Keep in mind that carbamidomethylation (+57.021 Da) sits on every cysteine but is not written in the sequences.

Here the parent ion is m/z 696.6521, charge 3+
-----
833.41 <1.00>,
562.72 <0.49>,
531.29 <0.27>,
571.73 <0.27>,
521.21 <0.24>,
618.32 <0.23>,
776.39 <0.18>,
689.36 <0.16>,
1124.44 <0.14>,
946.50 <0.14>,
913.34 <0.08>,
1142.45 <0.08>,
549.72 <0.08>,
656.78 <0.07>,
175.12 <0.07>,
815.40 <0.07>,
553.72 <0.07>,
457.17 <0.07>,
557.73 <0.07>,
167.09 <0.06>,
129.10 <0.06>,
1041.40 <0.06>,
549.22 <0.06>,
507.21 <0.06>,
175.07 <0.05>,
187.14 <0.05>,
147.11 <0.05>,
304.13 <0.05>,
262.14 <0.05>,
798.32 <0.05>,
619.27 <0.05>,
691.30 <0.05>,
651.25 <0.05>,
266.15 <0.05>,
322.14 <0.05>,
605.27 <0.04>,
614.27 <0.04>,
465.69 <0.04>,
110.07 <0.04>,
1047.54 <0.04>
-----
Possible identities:
1) SSSDHHFN[Deamidated]QTIGSASPSTAR [0.98]
Mods: deamidation on N8
Error: +1.9 ppm
Intensity explained: 83%
Protein match: Desmoglein-1 (DSG1, Q02413)
Species: Homo sapiens
Annotated peaks:
110.07,immonium H
175.07,b2
175.12,y1
266.15,y5++
457.17,b8++
521.21,b9++
531.29,y5
562.72,b10-H2O++
571.73,b10++
618.32,y6
619.27,b11-H2O++
651.25,b6
656.78,b12++
689.36,y7
691.30,b13-H2O++
776.39,y8
798.32,b7
815.40,y9-H2O
833.41,y9
913.34,b8
946.50,y10
1041.40,b9
1047.54,y11
1124.44,b10-H2O
1142.45,b10

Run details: The analysed material came from Homo sapiens. Experimental condition: material: saliva; clinical group: healthy; fraction: 7. Digestion enzyme: trypsin. The fragments were produced by HCD.